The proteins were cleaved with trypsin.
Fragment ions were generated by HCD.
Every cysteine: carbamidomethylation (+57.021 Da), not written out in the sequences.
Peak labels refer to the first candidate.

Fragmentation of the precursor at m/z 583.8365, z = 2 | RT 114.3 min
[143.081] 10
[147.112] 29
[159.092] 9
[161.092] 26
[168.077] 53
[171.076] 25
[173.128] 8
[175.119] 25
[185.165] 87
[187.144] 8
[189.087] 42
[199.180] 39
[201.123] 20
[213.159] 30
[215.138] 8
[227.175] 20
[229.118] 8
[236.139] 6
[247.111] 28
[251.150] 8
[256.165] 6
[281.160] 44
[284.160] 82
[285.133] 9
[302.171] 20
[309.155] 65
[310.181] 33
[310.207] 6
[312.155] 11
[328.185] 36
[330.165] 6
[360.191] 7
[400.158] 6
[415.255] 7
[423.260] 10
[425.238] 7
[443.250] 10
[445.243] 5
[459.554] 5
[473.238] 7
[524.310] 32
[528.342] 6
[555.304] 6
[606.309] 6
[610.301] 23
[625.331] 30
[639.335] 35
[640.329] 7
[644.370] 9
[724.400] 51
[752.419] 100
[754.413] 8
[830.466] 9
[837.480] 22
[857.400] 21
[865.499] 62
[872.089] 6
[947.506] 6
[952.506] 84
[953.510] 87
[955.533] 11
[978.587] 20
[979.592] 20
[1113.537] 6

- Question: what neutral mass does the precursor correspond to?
  In daltons, 1165.658, from (m/z − 1.00728) × 2.

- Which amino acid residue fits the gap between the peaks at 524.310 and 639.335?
  That is a gap of 115.025, so it matches aspartate (D) (residue mass 115.027).

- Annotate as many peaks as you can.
  147.11 [y1 +K], 423.26 [y3 +LY], 524.31 [y4 +T], 639.34 [y5 +D], 752.42 [y6 +I], 865.50 [y7 +I], 978.59 [y8 +L], 189.09 [b2 +ST], 302.17 [b3 +L], 415.26 [b4 +I], 528.34 [b5 +I], 171.08 [b2-H2O], 284.16 [b3-H2O], 161.09 [a2], 312.16 [internal-IDT-H2O], 330.17 [internal-IDT], 443.25 [internal-IIDT], 979.59 [y8+i]

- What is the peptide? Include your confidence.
  STLIIDTLYK (almost certain)
Likely also present: LVDIVTFTTR, charge 2, m/z 582.84; its peaks: 175.12 [y1], 213.16 [b2], 328.19 [b3], 625.33 [y5], 724.40 [y6], 837.48 [y7], 952.51 [y8]